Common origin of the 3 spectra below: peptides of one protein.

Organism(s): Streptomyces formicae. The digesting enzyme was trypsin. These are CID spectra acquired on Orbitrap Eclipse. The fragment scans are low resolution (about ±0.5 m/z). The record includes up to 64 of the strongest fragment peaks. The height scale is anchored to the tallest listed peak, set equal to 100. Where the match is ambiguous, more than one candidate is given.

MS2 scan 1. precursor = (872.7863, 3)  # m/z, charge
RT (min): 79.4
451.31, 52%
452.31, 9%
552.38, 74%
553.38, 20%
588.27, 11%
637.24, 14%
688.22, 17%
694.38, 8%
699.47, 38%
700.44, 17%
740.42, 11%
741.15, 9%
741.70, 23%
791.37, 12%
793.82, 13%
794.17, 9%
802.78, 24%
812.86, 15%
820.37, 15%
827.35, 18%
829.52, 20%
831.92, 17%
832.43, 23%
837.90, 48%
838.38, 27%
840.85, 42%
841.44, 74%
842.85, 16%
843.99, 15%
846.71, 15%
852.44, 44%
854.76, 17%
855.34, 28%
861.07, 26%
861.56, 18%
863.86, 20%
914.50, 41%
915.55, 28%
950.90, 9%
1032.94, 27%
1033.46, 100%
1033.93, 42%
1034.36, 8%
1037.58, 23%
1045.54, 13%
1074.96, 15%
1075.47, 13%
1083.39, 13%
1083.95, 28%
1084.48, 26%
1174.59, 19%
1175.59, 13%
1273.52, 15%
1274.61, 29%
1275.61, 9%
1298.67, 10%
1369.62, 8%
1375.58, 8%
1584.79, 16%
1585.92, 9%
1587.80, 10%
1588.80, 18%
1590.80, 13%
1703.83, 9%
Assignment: [+304.2071]-GSGAYGTFEVTNDVSQFTK[+304.2071] (prob. 0.99)
Ion assignments: {"451.31": "y1", "452.31": "y1 iso1", "552.38": "y2", "553.38": "y2 iso1", "588.27": "b9^2+", "637.24": "b10^2+", "688.22": "b11^2+", "699.47": "y3", "700.44": "y3 iso1", "740.42": "b5", "802.78": "b13^2+", "827.35": "y4", "914.50": "y5", "915.55": "y5 iso1", "1033.46": "b17^2+", "1045.54": "b8", "1083.39": "b18^2+", "1084.48": "y17^2+", "1174.59": "b9", "1175.59": "b9 iso1", "1273.52": "b10"}

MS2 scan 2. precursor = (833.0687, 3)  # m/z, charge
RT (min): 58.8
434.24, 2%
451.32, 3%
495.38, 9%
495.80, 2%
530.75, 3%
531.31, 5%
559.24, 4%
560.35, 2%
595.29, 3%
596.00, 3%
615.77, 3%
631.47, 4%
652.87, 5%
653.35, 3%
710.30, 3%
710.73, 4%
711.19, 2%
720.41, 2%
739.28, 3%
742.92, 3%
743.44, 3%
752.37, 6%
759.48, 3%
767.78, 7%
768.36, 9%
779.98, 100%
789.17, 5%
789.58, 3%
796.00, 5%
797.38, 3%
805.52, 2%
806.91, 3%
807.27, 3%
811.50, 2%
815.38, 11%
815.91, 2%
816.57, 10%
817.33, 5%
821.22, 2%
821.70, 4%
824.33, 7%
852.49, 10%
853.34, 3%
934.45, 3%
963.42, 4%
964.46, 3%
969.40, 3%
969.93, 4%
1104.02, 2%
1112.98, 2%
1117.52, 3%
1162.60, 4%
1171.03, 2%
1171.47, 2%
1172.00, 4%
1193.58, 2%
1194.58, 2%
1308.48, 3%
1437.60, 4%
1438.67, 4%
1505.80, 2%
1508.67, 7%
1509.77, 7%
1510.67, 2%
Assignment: [+304.2071]-EAYALHAEDDDFGQAGTQVR (prob. 0.99)
Ion assignments: {"434.24": "b1", "495.38": "b6^2+", "631.47": "y6", "739.28": "b4", "759.48": "y7", "852.49": "b5", "853.34": "b5 iso1", "963.42": "y9", "1193.58": "y11", "1194.58": "y11 iso1", "1308.48": "y12", "1437.60": "y13", "1508.67": "y14", "1509.77": "y14 iso1"}

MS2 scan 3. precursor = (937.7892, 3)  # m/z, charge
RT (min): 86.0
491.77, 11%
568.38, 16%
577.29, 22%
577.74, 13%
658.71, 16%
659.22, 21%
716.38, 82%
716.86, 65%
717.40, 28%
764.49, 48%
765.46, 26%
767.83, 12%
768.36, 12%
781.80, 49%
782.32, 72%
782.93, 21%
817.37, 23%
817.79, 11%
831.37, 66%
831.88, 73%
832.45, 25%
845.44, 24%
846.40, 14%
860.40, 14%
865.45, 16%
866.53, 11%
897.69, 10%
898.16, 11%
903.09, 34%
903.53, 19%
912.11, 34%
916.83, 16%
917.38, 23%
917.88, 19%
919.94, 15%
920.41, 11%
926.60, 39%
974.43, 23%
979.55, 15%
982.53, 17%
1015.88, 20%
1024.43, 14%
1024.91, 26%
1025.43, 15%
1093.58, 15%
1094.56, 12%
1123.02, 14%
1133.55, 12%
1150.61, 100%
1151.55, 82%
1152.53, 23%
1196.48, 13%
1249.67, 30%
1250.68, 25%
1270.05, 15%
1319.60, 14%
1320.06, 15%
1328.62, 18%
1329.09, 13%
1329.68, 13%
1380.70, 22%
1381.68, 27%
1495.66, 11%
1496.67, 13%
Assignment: [+304.2071]-FYTEHGNYDMVGNNTPVFFVR (prob. 0.99)
Ion assignments: {"491.77": "b5^2+", "568.38": "y4", "577.29": "b7^2+", "716.38": "b3", "764.49": "y6", "765.46": "y6 iso1", "782.32": "b10^2+", "831.88": "b11^2+", "845.44": "b4", "846.40": "b4 iso1", "865.45": "y7", "866.53": "y7 iso1", "917.38": "b13^2+", "974.43": "b14^2+", "979.55": "y8", "982.53": "b5", "1024.43": "b15^2+", "1093.58": "y9", "1094.56": "y9 iso1", "1123.02": "b17^2+", "1133.55": "y10-NH3", "1150.61": "y10", "1151.55": "y10 iso1", "1249.67": "y11", "1250.68": "y11 iso1", "1270.05": "b19^2+", "1319.60": "b20^2+", "1380.70": "y12", "1495.66": "y13"}

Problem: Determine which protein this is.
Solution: Catalase (KY5_5164c, A0A291QEZ8).

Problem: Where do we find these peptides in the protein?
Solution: GSGAYGTFEVTNDVSQFTK (55-73), FYTEHGNYDMVGNNTPVFFVR (112-132), EAYALHAEDDDFGQAGTQVR (408-427).

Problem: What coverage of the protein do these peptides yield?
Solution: Coverage: 60 of 480 residues, 12%.